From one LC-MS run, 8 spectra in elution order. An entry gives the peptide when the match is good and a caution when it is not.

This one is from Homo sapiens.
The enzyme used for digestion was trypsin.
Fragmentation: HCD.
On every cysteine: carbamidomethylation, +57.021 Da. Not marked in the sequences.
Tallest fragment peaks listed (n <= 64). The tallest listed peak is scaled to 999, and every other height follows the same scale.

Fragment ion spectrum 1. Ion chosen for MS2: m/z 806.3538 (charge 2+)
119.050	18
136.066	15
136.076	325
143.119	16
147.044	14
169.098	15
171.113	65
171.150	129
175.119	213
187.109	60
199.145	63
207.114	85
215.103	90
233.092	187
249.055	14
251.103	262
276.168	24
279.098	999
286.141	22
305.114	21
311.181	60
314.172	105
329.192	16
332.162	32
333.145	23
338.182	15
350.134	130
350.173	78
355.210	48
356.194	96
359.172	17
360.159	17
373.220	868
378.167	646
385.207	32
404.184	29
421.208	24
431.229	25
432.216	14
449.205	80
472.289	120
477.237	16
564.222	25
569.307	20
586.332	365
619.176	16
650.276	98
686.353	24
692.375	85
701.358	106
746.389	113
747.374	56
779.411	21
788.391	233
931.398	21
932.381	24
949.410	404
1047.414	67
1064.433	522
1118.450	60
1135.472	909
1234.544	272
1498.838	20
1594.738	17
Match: YDVVADCSDN(+0.98)VPTR
Est. probability: 99%
Elemental formula: C66H102N18O27S
Explained peaks: {"136.08": "immonium Y", "143.12": "int VA-CO", "171.11": "int VA", "171.15": "int VV-CO", "175.12": "y1", "187.11": "int DV-CO", "199.15": "int VV", "215.10": "int DV", "251.10": "a2", "276.17": "y2", "279.10": "b2", "286.14": "int VAD", "314.17": "int DVV", "350.17": "a3", "355.21": "y3-H2O", "356.19": "y3-NH3", "360.16": "b3-H2O", "373.22": "y3", "378.17": "b3", "385.21": "int DVVA", "472.29": "y4", "477.24": "b4", "569.31": "y5-H2O", "931.40": "y8-H2O", "932.38": "y8-NH3", "949.41": "y8", "1047.41": "y9-NH3", "1064.43": "y9", "1118.45": "y10-NH3", "1135.47": "y10", "1234.54": "y11"}

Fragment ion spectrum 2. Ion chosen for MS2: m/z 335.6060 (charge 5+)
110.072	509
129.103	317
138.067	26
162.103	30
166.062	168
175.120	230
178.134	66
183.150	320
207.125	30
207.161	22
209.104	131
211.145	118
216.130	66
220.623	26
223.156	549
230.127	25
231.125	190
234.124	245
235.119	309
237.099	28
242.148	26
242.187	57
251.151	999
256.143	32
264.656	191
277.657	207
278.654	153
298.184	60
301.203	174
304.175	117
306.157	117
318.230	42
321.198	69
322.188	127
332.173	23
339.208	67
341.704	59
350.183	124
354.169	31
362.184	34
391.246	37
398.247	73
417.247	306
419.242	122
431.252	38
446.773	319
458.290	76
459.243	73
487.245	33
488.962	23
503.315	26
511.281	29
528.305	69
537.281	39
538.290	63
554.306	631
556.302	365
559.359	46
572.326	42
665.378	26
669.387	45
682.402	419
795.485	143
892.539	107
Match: LPHALHIPLKHLER
Est. probability: 95%
Elemental formula: C78H128N24O17
Explained peaks: {"110.07": "immonium H", "175.12": "y1", "183.15": "a2", "207.13": "int PH-CO", "209.10": "int HA", "211.15": "b2", "223.16": "int LH-CO", "235.12": "int PH", "242.19": "int LK", "251.15": "int LH", "277.66": "y4^2", "298.18": "y7^3", "306.16": "int PHA", "322.19": "int HAL", "341.70": "y5^2", "391.25": "a4", "398.25": "y6^2", "417.25": "y3", "419.24": "b4", "446.77": "y7^2", "503.32": "y8^2", "537.28": "y4-NH3", "554.31": "y4", "556.30": "int PHALH", "665.38": "y5-NH3", "669.39": "b6", "682.40": "y5", "795.49": "y6", "892.54": "y7"}

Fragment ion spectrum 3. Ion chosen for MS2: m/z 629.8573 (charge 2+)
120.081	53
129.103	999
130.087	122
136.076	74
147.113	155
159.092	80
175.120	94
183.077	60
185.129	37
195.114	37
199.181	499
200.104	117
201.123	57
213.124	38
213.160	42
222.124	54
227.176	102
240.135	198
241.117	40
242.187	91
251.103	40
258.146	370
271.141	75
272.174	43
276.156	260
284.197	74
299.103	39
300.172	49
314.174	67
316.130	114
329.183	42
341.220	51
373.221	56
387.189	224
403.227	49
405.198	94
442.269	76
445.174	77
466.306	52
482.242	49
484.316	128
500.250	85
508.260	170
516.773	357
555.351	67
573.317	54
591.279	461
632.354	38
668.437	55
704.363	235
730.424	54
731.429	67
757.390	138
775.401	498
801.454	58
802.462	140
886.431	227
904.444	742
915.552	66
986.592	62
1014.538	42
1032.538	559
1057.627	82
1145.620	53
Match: LLKEAIWEEK
Est. probability: 99%
Elemental formula: C59H95N13O17
Explained peaks: {"129.10": "y1-H2O", "130.09": "y1-NH3", "147.11": "y1", "159.09": "immonium W", "185.13": "int AI", "199.18": "a2", "227.18": "b2", "242.19": "int LK", "258.15": "y2-H2O", "276.16": "y2", "300.17": "int IW", "314.17": "int EAI", "316.13": "int WE", "329.18": "int KEA", "387.19": "y3-H2O", "405.20": "y3", "442.27": "int LKEA", "445.17": "int WEE", "466.31": "b4-H2O", "484.32": "b4", "500.25": "int EAIW", "508.26": "y8-NH3^2", "516.77": "y8^2", "555.35": "b5", "573.32": "y9^2", "591.28": "y4", "668.44": "b6", "704.36": "y5", "757.39": "y6-H2O", "775.40": "y6", "886.43": "y7-H2O", "904.44": "y7", "1014.54": "y8-H2O", "1032.54": "y8", "1145.62": "y9"}

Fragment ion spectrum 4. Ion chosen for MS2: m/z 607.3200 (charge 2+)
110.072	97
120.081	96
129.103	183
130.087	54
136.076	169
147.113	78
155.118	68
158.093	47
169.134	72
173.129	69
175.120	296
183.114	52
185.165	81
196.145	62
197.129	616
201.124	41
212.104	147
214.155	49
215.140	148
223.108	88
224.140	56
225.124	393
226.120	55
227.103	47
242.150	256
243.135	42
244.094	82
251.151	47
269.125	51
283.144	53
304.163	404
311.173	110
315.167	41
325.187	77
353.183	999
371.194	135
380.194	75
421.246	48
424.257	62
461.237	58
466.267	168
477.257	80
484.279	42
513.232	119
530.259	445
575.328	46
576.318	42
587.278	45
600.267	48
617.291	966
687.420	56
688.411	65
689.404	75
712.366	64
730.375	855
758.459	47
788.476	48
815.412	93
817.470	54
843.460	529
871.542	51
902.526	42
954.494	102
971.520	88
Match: (+42.01)-SLQLLSPEER
Est. probability: 90%
Elemental formula: C52H88N14O19
Explained peaks: {"158.09": "y1-NH3", "173.13": "int LS-CO", "175.12": "y1", "183.11": "int LS-H2O", "201.12": "int LS", "214.16": "int LQ-CO", "215.14": "a2", "225.12": "b2-H2O", "227.10": "int PE", "242.15": "int LQ", "243.14": "b2", "304.16": "y2", "353.18": "b3-H2O", "371.19": "b3", "466.27": "b4-H2O", "477.26": "y8-H2O^2", "484.28": "b4", "513.23": "y4-NH3", "530.26": "y4", "600.27": "y5-NH3", "617.29": "y5", "712.37": "y6-H2O", "730.38": "y6", "843.46": "y7", "954.49": "y8-NH3", "971.52": "y8"}

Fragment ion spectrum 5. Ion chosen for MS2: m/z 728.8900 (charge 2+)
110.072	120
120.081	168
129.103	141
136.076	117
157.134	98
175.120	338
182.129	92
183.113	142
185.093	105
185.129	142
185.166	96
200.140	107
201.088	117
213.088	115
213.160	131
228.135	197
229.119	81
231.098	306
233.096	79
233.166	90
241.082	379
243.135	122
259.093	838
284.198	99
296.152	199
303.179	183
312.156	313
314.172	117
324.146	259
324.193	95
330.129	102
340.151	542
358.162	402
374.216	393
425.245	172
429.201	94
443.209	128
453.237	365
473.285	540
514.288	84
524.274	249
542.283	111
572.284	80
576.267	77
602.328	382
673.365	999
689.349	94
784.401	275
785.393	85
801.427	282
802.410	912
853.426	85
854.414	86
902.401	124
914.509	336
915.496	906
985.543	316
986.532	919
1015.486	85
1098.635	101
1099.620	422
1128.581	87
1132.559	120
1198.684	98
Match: EEVLALQ(+0.98)AEVAQR
Est. probability: 99%
Elemental formula: C62H105N17O23
Explained peaks: {"157.13": "int LA-CO", "175.12": "y1", "185.13": "int LA", "185.17": "int VL-CO", "201.09": "int Q(+0.98)A", "213.16": "int VL", "229.12": "int EV", "231.10": "a2", "241.08": "b2-H2O", "243.14": "int LQ(+0.98)", "259.09": "b2", "284.20": "int VLA", "303.18": "y2", "314.17": "int ALQ(+0.98)", "330.13": "int Q(+0.98)AE", "340.15": "b3-H2O", "358.16": "b3", "374.22": "y3", "429.20": "int Q(+0.98)AEV", "453.24": "b4-H2O", "473.29": "y4", "514.29": "a5", "524.27": "b5-H2O", "542.28": "b5", "602.33": "y5", "673.37": "y6", "802.41": "y7", "915.50": "y8", "986.53": "y9", "1099.62": "y10", "1198.68": "y11"}

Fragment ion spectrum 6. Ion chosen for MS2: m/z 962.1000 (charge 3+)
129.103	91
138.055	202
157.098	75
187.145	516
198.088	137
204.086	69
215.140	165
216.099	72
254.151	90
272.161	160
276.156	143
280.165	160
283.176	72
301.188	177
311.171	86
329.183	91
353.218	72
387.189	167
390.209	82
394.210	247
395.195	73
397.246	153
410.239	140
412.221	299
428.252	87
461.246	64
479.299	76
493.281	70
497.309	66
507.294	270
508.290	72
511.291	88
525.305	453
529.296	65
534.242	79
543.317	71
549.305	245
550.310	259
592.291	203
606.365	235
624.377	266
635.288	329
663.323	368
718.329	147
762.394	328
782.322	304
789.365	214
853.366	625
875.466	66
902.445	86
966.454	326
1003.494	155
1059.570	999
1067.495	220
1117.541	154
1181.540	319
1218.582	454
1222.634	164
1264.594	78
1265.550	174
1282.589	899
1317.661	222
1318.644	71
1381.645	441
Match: TMNNSAENHTANSSMAYPSLVAMASQR selected as M+1
Est. probability: 55%
Competing matches: TMNNSAENHTAN(+0.98)SSMAYPSLVAMASQR [10%]; TMNN(+0.98)SAENHTANSSMAYPSLVAMASQR [10%]; TMNNSAEN(+0.98)HTANSSMAYPSLVAMASQR [5%]; another sequence or form [20%]
Explained peaks (top candidate): {"390.21": "y3", "461.25": "y4", "592.29": "y5", "663.32": "y6", "762.39": "y7", "875.47": "y8", "1059.57": "y10", "1222.63": "y11"}

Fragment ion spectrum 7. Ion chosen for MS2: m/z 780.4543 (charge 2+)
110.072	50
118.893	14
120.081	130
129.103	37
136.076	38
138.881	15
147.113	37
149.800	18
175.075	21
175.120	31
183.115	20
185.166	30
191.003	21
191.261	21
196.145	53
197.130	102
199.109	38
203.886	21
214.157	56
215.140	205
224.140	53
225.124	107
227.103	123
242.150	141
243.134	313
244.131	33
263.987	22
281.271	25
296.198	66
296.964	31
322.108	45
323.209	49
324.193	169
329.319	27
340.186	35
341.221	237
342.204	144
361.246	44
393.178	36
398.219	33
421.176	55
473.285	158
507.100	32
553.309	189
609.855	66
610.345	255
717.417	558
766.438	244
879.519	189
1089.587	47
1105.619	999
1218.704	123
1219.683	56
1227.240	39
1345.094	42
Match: QLVLPELGVHGQLR selected as M+1
Est. probability: 85%
Competing matches: another sequence or form [15%]
Elemental formula: C70H119N21O19
Explained peaks: {"110.07": "immonium H", "175.12": "y1", "199.11": "int PE-CO", "214.16": "a2", "215.14": "int EL-CO", "224.14": "b2-H2O", "225.12": "b2-NH3", "227.10": "int PE", "242.15": "b2", "243.13": "int EL", "323.21": "b3-H2O", "324.19": "b3-NH3", "340.19": "int LPE", "341.22": "b3", "473.29": "y4", "553.31": "y10^2", "609.86": "y11^2", "610.35": "y5", "766.44": "y7", "879.52": "y8", "1105.62": "y10", "1218.70": "y11"}

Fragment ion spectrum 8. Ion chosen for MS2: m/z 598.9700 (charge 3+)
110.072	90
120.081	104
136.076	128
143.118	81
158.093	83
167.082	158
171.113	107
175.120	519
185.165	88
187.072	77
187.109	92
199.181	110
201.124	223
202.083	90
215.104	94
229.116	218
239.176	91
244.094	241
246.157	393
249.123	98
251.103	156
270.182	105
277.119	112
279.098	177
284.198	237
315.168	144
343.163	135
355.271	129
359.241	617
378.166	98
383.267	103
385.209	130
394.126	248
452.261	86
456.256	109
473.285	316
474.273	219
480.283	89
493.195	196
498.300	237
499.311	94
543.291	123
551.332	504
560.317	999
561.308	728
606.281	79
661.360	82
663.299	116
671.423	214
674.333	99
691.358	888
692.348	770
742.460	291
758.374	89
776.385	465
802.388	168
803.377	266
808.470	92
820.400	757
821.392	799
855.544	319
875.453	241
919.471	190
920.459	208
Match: LGLVDYDVVEMSNLAR selected as M+1
Est. probability: 80%
Competing matches: LGLVDYDVVEMSN(+0.98)LAR [10%]
Explained peaks (top candidate): {"136.08": "immonium Y", "143.12": "a2", "158.09": "y1-NH3", "171.11": "b2", "175.12": "y1", "187.11": "int VD-CO", "202.08": "int SN", "215.10": "int VD", "246.16": "y2", "251.10": "int DY-CO", "270.18": "int GLV", "279.10": "int DY", "284.20": "b3", "315.17": "int SNL", "355.27": "a4", "359.24": "y3", "378.17": "int VDY", "383.27": "b4", "385.21": "int GLVD", "394.13": "int DYD", "456.26": "y4-NH3", "473.29": "y4", "480.28": "b5-H2O", "493.20": "int VDYD", "543.29": "y5-NH3", "560.32": "y5", "661.36": "b6", "674.33": "y6-NH3", "691.36": "y6", "758.37": "b7-H2O", "776.39": "b7", "802.39": "y7-H2O", "803.38": "y7-NH3", "820.40": "y7", "875.45": "b8", "919.47": "y8"}